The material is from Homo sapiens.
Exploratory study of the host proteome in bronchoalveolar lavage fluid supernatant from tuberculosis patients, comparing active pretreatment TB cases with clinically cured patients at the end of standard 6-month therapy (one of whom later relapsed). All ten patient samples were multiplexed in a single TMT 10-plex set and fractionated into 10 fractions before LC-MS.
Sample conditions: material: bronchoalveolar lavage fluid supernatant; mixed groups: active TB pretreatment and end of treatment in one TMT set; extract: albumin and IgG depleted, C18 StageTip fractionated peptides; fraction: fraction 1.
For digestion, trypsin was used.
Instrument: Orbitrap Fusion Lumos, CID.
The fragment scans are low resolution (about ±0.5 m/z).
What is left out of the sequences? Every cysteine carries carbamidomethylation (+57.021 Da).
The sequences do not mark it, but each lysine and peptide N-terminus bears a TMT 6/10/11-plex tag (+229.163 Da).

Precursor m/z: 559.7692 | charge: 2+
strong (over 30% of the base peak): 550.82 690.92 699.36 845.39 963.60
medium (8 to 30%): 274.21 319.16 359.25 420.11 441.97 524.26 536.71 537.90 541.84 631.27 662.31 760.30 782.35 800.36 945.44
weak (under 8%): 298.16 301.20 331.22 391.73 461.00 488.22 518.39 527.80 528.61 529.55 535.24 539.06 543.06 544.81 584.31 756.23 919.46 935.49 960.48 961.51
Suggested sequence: EPQDTYH
Posterior probability: 0.99
Modifications: only the fixed ones
Molecular formula: C46[13C]4H72N11[15N]O17
Monoisotopic mass: 1117.5243 Da
Precursor error: -0.4 ppm
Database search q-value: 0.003
Protein match: Clusterin (CLU, P10909)
Location: 199-205
Organism: Homo sapiens
Observed mass: 1117.524 Da
Residues whose order the peaks leave open: P2-Q3
What each peak is: y2-H2O (301.20); y2 (319.16); a1 (331.22); b1 (359.25); y3 (420.11); y4 (535.24); precursor-H2O++ (550.82); b3 (584.31); b4 (699.36); y6 (760.30); b5-H2O (782.35); b5 (800.36); a6 (935.49); b6-H2O (945.44); b6 (963.60)